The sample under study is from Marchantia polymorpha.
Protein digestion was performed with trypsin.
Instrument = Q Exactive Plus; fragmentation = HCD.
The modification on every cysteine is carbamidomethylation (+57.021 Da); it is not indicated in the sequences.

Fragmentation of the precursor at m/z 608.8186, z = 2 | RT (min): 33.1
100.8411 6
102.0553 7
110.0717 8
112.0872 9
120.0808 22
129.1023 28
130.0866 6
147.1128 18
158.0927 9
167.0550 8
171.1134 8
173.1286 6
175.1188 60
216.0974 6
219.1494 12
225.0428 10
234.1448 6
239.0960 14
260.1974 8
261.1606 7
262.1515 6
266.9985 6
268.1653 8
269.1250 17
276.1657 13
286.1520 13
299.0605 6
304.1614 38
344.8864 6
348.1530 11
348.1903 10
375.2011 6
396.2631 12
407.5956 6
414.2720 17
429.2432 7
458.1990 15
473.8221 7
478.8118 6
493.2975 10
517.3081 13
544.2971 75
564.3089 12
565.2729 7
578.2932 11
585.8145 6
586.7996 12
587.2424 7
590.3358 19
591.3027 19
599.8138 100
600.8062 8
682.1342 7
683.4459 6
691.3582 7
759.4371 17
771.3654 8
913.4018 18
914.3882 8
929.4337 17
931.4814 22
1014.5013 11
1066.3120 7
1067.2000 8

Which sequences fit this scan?
#1 ERGDELATGIR (0.99)

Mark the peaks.
precursor-18^2+	599.8138
y10^2+	544.2971
y1	175.1188
y9	931.4814
b9	929.4337
y7	759.4371
b2-17	269.1250
b4	458.1990
y5	517.3081
b2	286.1520
imm. R-17	112.0872
y1-17	158.0927
b7	771.3654
internal-GI	171.1134
b5	587.2424
y4-17	429.2432
a1	102.0553

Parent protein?
NADP-dependent oxidoreductase domain-containing protein (AXG93_829s1090, A0A176W212), residues 132 to 142.

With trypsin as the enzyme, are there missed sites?
1, C-terminal to R2.